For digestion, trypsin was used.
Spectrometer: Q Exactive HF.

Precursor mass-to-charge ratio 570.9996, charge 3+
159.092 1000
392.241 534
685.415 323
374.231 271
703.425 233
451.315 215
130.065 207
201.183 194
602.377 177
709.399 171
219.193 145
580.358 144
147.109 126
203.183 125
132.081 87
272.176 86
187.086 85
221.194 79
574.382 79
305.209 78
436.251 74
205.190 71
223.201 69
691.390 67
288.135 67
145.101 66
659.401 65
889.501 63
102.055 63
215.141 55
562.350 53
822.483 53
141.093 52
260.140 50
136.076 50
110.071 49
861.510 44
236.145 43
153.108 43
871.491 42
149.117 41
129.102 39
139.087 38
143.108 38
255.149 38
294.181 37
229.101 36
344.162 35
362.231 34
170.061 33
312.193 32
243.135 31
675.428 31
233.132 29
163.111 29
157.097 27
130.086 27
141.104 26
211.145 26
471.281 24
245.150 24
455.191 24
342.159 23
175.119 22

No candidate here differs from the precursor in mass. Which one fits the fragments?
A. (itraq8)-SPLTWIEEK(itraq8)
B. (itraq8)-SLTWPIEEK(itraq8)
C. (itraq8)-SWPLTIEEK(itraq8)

Candidate A, (itraq8)-SPLTWIEEK(itraq8). Count the b and y ions that match: 8 for A, 6 for B and 6 for C.

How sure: high
Interpreted peaks:
mz,ion
451.315,y1
580.358,y2
709.399,y3
822.483,y4
392.241,b1
602.377,b3
703.425,b4
889.501,b5
562.350,y2-H2O
691.390,y3-H2O
471.281,b2-H2O
685.415,b4-H2O
871.491,b5-H2O
574.382,a3
675.428,a4
861.510,a5
211.145,int PL
243.135,int IE
260.140,int TW-CO
288.135,int TW
294.181,int PLT-H2O
312.193,int PLT
102.055,imm E
159.092,imm W
305.209,cleaved tag